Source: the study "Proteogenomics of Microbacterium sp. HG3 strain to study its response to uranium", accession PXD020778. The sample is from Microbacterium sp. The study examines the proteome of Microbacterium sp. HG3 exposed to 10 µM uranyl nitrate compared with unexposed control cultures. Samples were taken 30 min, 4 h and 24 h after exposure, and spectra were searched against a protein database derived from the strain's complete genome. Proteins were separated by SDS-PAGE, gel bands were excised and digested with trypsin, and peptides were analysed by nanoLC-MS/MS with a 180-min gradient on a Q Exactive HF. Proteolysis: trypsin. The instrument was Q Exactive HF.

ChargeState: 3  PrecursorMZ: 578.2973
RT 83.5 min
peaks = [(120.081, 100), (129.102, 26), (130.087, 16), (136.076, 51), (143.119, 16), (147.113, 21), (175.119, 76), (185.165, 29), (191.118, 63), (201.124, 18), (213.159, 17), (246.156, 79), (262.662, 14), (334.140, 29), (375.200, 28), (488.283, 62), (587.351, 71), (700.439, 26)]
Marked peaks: 120.081 -> imm. F; 175.119 -> y1; 185.165 -> internal VI-CO; 191.118 -> a2; 213.159 -> internal VI; 246.156 -> y2; 334.140 -> b3; 375.200 -> y3; 488.283 -> y4; 587.351 -> y5; 700.439 -> y6
Candidate: AFDAVEDGEVIVIEAR
Conf.: highly likely
Formula: C76H121N19O27 | Share of listed intensity explained: 78% | Residues the ladder does not order: A1-D3, A4-V10